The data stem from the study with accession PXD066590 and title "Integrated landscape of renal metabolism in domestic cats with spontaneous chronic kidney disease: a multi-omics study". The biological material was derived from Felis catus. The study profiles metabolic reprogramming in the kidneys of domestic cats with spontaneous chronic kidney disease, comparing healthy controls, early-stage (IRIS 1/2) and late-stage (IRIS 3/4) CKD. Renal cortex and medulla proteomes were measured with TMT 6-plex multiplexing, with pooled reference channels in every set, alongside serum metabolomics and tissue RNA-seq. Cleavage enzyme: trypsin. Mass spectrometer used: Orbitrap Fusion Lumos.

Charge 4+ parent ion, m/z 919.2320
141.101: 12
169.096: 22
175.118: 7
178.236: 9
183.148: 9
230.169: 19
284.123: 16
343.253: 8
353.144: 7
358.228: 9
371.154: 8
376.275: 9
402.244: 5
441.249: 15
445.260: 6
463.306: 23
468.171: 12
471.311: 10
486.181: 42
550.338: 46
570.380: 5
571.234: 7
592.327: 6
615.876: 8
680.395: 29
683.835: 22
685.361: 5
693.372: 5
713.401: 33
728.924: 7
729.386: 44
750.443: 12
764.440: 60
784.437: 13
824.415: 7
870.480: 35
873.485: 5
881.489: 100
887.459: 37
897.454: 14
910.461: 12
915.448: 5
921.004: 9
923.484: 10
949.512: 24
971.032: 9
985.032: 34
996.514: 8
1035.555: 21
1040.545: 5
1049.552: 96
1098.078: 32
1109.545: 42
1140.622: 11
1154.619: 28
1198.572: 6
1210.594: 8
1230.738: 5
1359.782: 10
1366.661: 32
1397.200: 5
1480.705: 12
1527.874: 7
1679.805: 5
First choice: (+229.16)-IQVSSEK(+229.16)EPAPDTGAEPIPADSDPAYSSK(+229.16) - 0.99
Mods: a TMT 6/10/11-plex tag on the N-terminus, a TMT 6/10/11-plex tag on K7 and a TMT 6/10/11-plex tag on K29 | Calculated mass: 3672.8979 Da | Mass error: +0.3 ppm | Intensity explained: 76% | Bonds covered: 23 of 28 | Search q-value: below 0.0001 | Protein match: DBC1/CARP1 catalytically inactive NUDIX hydrolase domain-containing protein (CCAR2, A0ABI8A8M2) | Location: 281-309 | Residues the ladder does not order: S4-E6, P11-D12, P19-A20, D21-S22
Annotation:
- 141.10: int PA-CO
- 169.10: int PA
- 230.17: whole tag
- 284.12: int APD
- 343.25: b1+
- 371.15: int PDTG
- 376.28: y1+
- 441.25: y6++
- 463.31: y2+
- 471.31: b2+
- 486.18: int PADSD
- 550.34: y3+
- 570.38: b3+
- 571.23: int PDTGAE
- 615.88: b7++
- 680.40: b8++
- 683.84: y11++
- 713.40: y4+
- 728.92: b9++
- 764.44: b10++
- 784.44: y5+
- 870.48: b12++
- 873.49: b6+
- 881.49: y6+
- 921.00: b13++
- 949.51: b14++
- 985.03: b15++
- 996.51: y7+
- 1040.55: b16-H2O++
- 1049.55: b16++
- 1098.08: b17++
- 1109.55: y20++
- 1154.62: b18++
- 1198.57: y9+
- 1230.74: b7+
- 1359.78: b8+
- 1366.66: y11+
- 1397.20: b23++
- 1527.87: b10+